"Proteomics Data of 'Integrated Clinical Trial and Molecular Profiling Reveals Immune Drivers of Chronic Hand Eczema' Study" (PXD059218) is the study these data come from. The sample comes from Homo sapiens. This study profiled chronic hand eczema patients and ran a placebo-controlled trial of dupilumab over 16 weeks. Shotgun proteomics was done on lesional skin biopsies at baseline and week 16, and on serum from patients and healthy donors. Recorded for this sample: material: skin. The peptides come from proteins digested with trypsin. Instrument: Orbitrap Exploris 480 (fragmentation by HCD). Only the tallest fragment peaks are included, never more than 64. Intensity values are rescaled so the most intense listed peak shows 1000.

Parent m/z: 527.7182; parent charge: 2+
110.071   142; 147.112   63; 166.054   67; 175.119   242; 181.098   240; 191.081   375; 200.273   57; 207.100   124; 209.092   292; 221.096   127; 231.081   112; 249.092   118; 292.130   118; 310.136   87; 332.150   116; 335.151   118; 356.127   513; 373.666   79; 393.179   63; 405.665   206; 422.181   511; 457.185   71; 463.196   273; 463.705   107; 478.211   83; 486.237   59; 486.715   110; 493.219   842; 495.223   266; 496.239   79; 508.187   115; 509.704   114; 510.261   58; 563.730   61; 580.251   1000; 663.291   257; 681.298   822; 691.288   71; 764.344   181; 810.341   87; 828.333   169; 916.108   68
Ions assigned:
mz,ion
175.12,y1 +R
335.15,y2 +C(cam)
422.18,y3 +S
493.22,y4 +A
580.25,y5 +S
681.30,y6 +T
828.33,y7 +M(ox)
463.20,y8++ +P
663.29,y6-H2O
332.15,y6-H2O++
405.67,y7-H2O++
209.09,b2-H2O
356.13,b3-H2O
221.10,int(M(ox)T-CO)
231.08,int(M(ox)T-H2O)
249.09,int(M(ox)T)
Sequence: EPM(ox)TSASC(cam)R
Assignment confidence: confident, 99%
Next best: none
Theoretical neutral mass: 1053.4219 Da
Error: -0.1 ppm
Cleavages seen: 8 of 8
Measured neutral mass: 1053.422 Da